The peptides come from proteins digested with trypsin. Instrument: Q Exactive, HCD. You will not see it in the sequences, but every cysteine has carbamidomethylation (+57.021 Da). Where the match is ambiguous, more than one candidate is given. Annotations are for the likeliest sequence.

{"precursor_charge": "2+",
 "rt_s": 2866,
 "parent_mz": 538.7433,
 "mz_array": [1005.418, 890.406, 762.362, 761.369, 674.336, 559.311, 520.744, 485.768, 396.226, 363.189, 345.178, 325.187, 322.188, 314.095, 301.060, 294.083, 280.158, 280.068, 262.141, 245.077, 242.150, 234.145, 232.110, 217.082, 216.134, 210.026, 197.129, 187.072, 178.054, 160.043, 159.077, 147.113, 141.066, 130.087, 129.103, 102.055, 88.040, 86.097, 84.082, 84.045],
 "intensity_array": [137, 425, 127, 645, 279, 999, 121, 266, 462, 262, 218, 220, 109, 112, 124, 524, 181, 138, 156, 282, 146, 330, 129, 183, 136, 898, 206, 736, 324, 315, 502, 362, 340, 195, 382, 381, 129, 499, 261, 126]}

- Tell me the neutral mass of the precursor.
  From (m/z − 1.00728) × 2 we get 1075.472 Da.

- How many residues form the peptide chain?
  Peptide length = 10 residues.

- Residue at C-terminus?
  Lysine, K.

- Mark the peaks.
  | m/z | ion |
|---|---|
| 147.113 | y1 +K |
| 234.145 | y2 +S |
| 363.189 | y3 +E |
| 559.311 | y5 +PV |
| 280.158 | y5(2+) |
| 674.336 | y6 +D |
| 761.369 | y7 +S |
| 890.406 | y8 +E |
| 187.072 | b2 +AD |
| 129.103 | y1-H2O |
| 130.087 | y1-NH3 |
| 216.134 | y2-H2O |
| 345.178 | y3-H2O |
| 159.077 | a2 |
| 197.129 | int. PV |
| 217.082 | int. ES |
| 245.077 | int. DE |
| 84.045 | Imm-E-H2O |
| 84.082 | Imm-K-NH3 |
| 88.040 | Imm-D |
| 102.055 | Imm-E |

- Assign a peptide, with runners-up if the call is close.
  ADESDPVESK
Est. probability: 0.99

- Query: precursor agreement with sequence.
  Error +4.7 ppm vs. calculated m/z 538.7408.

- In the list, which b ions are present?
  b2.

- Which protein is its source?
  Methionine aminopeptidase 2 (MAP2, P38174), residues 32 to 41.